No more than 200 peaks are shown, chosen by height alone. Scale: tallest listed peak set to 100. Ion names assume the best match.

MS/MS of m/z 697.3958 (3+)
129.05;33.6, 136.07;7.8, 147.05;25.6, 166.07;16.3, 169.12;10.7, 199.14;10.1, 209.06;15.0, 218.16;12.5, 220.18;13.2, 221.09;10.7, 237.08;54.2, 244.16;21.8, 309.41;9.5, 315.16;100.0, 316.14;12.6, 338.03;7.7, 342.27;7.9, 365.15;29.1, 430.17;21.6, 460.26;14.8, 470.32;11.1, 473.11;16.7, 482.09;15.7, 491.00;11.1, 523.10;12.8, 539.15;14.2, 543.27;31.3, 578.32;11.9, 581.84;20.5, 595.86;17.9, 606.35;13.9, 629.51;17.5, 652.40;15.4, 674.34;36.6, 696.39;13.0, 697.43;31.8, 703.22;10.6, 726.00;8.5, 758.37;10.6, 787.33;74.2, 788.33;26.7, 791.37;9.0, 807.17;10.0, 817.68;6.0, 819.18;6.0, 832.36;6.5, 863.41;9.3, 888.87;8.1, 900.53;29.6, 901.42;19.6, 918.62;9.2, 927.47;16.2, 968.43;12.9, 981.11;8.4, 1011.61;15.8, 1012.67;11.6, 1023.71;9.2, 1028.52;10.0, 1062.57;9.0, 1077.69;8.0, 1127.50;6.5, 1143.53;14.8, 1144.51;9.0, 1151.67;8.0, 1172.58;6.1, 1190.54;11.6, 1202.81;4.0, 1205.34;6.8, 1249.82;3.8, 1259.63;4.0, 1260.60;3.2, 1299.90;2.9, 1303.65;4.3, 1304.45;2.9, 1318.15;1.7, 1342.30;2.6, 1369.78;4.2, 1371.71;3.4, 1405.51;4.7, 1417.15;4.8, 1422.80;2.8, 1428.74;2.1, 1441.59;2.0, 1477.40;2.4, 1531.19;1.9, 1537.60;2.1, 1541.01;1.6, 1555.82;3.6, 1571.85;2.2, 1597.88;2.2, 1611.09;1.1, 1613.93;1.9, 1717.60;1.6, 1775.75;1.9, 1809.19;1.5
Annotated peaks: y1-H2O = 129.05; y1 = 147.05; a2 = 209.06; y2 = 218.16; b2 = 237.08; y3 = 315.16; b3 = 365.15; y4 = 430.17; b4-H2O = 460.26; b12³⁺ = 473.11; y5 = 543.27; a5 = 578.32; b10²⁺ = 595.86; b5 = 606.35; b11²⁺ = 652.40; y6 = 674.34; y7 = 787.33; y7 M+1 = 788.33; y14²⁺ = 807.17; y15²⁺ = 863.41; b15²⁺ = 888.87; y8 = 900.53; y8 M+1 = 901.42; y16-H2O²⁺ = 918.62; y16²⁺ = 927.47; y9 = 1028.52; b9 = 1062.57; y10 = 1143.53; y10 M+1 = 1144.51; b10-H2O = 1172.58; b10 = 1190.54; b11 = 1303.65; y12 = 1369.78
Best hit: VHQIKDLLDQILMLDPAK
Assignment confidence: 50%
Other possibilities: VHQLKDLLDQILMLDPAK, probability 50%
Mass alone cannot separate the I and L versions.
Neutral mass: 2089.166 Da

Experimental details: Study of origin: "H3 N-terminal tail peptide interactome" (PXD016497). The sample originates from Xenopus laevis. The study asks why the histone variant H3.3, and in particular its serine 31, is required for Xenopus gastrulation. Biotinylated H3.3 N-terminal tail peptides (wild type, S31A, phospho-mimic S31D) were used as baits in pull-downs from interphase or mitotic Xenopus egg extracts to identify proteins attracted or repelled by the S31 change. Conditions of this sample: material: egg extract; extract: biotinylated H3.3 N-terminal tail peptide pull-down, streptavidin beads. Proteins were cut into peptides with trypsin. Note that the data were acquired on Orbitrap Fusion with HCD fragmentation. Fragment m/z values are accurate only to about 0.5.